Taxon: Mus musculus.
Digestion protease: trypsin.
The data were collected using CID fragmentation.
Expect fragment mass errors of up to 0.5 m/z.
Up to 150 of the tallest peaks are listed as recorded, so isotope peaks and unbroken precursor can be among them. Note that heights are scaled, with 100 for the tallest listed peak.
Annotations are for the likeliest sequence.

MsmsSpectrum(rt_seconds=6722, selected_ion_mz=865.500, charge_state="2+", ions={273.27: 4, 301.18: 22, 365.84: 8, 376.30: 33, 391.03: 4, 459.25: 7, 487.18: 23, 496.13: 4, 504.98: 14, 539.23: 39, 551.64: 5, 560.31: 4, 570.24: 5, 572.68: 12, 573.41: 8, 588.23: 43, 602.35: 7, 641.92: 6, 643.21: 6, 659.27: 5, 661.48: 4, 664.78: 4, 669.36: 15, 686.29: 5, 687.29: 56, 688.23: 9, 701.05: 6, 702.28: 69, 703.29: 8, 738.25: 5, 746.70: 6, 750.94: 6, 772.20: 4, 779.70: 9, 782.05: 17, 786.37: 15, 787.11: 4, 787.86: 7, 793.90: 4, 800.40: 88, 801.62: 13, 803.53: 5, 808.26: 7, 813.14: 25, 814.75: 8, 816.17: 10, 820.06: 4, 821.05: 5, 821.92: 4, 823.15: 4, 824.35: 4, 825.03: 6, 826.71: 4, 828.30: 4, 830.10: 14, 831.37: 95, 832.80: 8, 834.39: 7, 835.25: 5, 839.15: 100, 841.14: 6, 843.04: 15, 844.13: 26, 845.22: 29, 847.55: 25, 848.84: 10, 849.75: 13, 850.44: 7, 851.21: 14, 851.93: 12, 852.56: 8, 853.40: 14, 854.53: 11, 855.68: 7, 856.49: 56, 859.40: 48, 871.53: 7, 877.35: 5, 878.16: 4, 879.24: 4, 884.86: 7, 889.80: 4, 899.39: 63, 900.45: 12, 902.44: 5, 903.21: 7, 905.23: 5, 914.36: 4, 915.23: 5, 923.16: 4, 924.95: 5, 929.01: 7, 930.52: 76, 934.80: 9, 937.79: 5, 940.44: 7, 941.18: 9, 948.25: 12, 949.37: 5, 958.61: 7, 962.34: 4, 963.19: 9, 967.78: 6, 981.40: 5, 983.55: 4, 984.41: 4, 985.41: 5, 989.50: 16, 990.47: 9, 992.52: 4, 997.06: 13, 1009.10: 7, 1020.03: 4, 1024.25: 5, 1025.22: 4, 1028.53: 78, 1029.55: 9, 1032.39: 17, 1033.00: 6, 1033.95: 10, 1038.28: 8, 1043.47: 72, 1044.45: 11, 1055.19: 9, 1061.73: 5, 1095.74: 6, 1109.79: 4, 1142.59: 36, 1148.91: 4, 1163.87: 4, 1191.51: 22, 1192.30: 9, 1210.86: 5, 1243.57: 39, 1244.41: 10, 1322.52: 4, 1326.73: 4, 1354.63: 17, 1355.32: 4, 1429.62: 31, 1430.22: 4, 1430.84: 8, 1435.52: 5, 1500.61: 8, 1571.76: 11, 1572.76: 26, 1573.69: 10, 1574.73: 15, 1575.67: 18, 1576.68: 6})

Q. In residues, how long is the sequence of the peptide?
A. The peptide is 10 residues long.

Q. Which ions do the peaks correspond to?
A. 301.18 (b1); 376.30 (y1); 459.25 (a2); 487.18 (b2); 539.23 (y2); 560.31 (a3); 570.24 (b3-H2O); 588.23 (b3); 659.27 (a4); 669.36 (b4-H2O); 687.29 (b4); 688.23 (b4 isotope); 702.28 (y3); 703.29 (y3 isotope); 800.40 (b5); 831.37 (y4); 856.49 (parent-H2O^2); 899.39 (b6); 900.45 (b6 isotope); 930.52 (y5); 1028.53 (b7); 1029.55 (b7 isotope); 1043.47 (y6); 1044.45 (y6 isotope); 1142.59 (y7); 1191.51 (b8); 1243.57 (y8); 1244.41 (y8 isotope); 1354.63 (b9); 1429.62 (y9)

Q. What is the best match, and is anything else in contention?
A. (+229.16)-AWTVLVEYYK(+229.16)
Probability: 99%

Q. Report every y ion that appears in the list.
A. y1, y2, y3, y4, y5, y6, y7, y8 and y9.

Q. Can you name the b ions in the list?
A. b1, b2, b3, b4, b5, b6, b7, b8 and b9.

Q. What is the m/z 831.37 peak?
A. That peak, m/z 831.37, is y4: the last 4 residues (EYYK), charge 1+.